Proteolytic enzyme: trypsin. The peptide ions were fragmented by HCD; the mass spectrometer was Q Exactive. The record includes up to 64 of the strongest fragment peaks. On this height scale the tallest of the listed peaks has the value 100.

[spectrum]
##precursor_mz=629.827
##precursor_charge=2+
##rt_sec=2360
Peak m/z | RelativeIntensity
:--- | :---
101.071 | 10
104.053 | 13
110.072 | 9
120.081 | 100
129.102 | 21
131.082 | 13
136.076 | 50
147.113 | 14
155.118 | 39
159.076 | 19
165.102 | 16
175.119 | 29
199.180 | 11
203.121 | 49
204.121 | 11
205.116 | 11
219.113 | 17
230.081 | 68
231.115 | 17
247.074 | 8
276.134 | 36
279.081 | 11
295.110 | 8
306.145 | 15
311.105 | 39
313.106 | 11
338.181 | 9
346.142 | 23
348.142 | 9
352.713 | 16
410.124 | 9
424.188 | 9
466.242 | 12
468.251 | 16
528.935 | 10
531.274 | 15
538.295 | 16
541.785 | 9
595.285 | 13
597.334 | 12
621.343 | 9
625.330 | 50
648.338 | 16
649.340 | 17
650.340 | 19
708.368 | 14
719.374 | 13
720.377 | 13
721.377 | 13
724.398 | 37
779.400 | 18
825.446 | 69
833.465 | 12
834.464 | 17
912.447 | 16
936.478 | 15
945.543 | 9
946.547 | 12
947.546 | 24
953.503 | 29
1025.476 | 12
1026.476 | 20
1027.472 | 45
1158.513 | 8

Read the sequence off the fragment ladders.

Precursor m/z 629.827, charge 2+, neutral mass 1257.639 Da.

y ions: C-terminus first, starting mass water plus a proton (19.018):
y1 175.119: +156.101 = R
y2 338.181: +163.062 = Y
y4 538.295: +200.114 = a mass that would fit L/I + S, or T + V
y5 625.330: +87.035 = S
y6 724.398: +99.068 = V
y7 825.446: +101.048 = T
y8 953.503: +128.057 = Q
Whole peptide (MH+) minus the last y ion: 305.14 = a stretch of undetermined residues

Start at 1.007 (a proton) and follow the b series from the N-terminus:
b2 159.076: +158.069 = a mass that would fit A + S, or G + T
b3 306.145: +147.069 = F

What the steps support is (158.069 Da)FQTVS(200.114 Da)YR; they leave the rest open.

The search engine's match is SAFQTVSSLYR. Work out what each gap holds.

The gap of 158.069 is SA, calculated 158.069.
The gap of 200.114 is SL, calculated 200.116.
Whole peptide: calculated 1257.635 Da, measured 1257.639.

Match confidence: very high, 99%
Peak labels: imm(F) at 120.081; y7 at 825.446; imm(Y) at 136.076; y5 at 625.330; y6 at 724.398; y1 at 175.119; y8 at 953.503; b2 at 159.076; y4 at 538.295; y8-18^2 at 468.251; b3 at 306.145; y8-17 at 936.478; a2 at 131.082; imm(Q) at 101.071; y9-18^2 at 541.785; y2 at 338.181